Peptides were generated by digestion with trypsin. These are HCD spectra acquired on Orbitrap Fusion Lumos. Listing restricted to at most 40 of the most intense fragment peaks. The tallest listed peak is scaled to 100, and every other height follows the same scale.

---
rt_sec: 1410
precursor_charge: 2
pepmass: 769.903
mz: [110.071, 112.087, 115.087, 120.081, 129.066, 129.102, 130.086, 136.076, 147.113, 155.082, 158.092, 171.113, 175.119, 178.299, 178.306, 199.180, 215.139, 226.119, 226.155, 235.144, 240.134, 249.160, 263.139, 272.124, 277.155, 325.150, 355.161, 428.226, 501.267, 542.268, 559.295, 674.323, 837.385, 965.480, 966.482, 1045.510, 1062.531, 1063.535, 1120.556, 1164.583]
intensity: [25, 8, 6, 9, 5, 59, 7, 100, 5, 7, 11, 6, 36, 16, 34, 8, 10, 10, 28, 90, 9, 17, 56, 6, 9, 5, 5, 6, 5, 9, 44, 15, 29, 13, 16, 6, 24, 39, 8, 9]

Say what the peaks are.
mz,ion
175.119,y1 +R
559.295,y5
674.323,y6 +D
837.385,y7 +Y
965.480,y8 +K
1062.531,y9 +P
263.139,b2 +VY
158.092,y1-NH3
428.226,y4-NH3
542.268,y5-NH3
1045.510,y9-NH3
235.144,a2
215.139,internal LT
226.155,internal PK
249.160,internal YL-CO
277.155,internal YL
112.087,imm R-NH3
136.076,imm Y

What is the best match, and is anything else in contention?
1. VYLTPKYDNNGVR, probability 99%

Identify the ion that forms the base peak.
You are looking at imm Y at m/z 136.076, which corresponds to the immonium ion of tyrosine.

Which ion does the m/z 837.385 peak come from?
What appears at m/z 837.385 is y7, namely the last 7 residues (YDNNGVR), charge 1+.

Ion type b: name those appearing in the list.
b2.

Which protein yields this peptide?
Tyrosinase copper-binding domain-containing protein (O3P69_004988, A0AAW0UDF1), residues 490 to 502; it is shared, with other genes numbering 1.